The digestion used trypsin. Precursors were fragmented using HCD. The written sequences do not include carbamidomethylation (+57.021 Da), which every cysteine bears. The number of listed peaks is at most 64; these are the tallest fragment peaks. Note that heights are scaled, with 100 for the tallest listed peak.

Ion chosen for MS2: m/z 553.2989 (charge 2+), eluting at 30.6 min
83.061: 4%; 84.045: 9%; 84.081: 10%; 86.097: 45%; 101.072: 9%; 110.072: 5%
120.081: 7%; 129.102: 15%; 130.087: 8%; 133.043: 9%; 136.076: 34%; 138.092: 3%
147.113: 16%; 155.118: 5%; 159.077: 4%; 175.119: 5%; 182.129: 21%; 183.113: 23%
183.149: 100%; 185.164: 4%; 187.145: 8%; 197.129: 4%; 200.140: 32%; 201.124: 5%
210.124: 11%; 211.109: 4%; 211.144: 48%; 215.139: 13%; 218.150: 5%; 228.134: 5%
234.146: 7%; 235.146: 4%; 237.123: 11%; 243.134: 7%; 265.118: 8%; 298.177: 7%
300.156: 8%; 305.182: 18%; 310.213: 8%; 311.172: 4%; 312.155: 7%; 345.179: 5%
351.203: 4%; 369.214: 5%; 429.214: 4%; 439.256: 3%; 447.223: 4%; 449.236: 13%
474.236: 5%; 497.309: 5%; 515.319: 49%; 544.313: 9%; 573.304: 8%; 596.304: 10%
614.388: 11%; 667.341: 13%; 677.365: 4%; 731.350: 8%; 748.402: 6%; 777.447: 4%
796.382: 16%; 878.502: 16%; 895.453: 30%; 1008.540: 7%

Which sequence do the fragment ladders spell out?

Precursor: m/z 553.2989; charge: 2+; neutral mass: 1104.583 Da.

Stepping through the y ions from the C-terminus, beginning from water plus a proton (19.018):
y1 147.113: +128.095 = K
y2 234.146: +87.033 = S
y4 449.236: +215.090 = a gap consistent with N + T, or Q + S
y5 596.304: +147.068 = F
y6 667.341: +71.037 = A
y7 796.382: +129.041 = E
y8 895.453: +99.071 = V
y9 1008.540: +113.087 = L/I
Last y -> MH+ (whole peptide): 97.05 = P

b ladder (N-terminus first), start = proton (1.007):
b2 211.144: +210.137 = a gap consistent with L/I + P
b3 310.213: +99.069 = V
b4 439.256: +129.043 = E

From these steps alone: PLVEAF[215.090 Da]SK. Mass does not tell L from I, so L stands for either.

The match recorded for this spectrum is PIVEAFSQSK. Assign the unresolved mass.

Gap 215.090 -> SQ (215.091)
The whole peptide comes to 1104.582 Da, against 1104.583 measured.

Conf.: confident
Annotation: {"84.045": "E-18 immonium", "84.081": "K-17 immonium", "86.097": "L/I immonium", "101.072": "Q immonium", "120.081": "F immonium", "129.102": "y1-18", "130.087": "y1-17", "147.113": "y1", "183.149": "a2", "211.144": "b2", "234.146": "y2", "300.156": "internal-VEA", "310.213": "b3", "345.179": "y3-17", "439.256": "b4", "447.223": "internal-VEAF", "449.236": "y4", "596.304": "y5", "667.341": "y6", "796.382": "y7", "895.453": "y8", "1008.540": "y9"}